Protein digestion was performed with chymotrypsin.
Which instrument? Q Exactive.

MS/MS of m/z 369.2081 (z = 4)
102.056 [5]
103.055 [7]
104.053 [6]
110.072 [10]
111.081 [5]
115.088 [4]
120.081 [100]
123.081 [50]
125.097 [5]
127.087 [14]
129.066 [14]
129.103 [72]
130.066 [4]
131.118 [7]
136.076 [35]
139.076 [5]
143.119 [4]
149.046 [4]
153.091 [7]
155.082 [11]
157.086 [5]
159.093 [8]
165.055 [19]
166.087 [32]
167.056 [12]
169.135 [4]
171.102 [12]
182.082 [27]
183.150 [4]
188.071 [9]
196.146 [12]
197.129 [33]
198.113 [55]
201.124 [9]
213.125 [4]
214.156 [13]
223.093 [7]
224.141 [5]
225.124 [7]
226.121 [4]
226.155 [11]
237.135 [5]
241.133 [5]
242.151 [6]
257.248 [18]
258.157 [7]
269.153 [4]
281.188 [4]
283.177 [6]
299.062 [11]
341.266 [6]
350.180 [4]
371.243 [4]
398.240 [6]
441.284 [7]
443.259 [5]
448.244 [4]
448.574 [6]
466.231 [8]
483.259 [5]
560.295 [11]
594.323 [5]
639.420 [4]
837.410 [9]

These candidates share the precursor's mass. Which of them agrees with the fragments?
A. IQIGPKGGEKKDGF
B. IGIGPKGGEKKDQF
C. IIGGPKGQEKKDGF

Option A: IQIGPKGGEKKDGF. The b and y ion matches total 7 for A, 1 for B and 3 for C.

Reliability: 0.99
Peaks accounted for: y1 at 166.087 | y4 at 466.231 | y5 at 594.323 | y8 at 837.410 | y9^2+ at 483.259 | y11^2+ at 560.295 | b2 at 242.151 | b2-H2O at 224.141 | b2-NH3 at 225.124 | a2 at 214.156 | internal-GPK at 283.177 | internal-GEKK at 443.259 | Imm-E at 102.056 | Imm-F at 120.081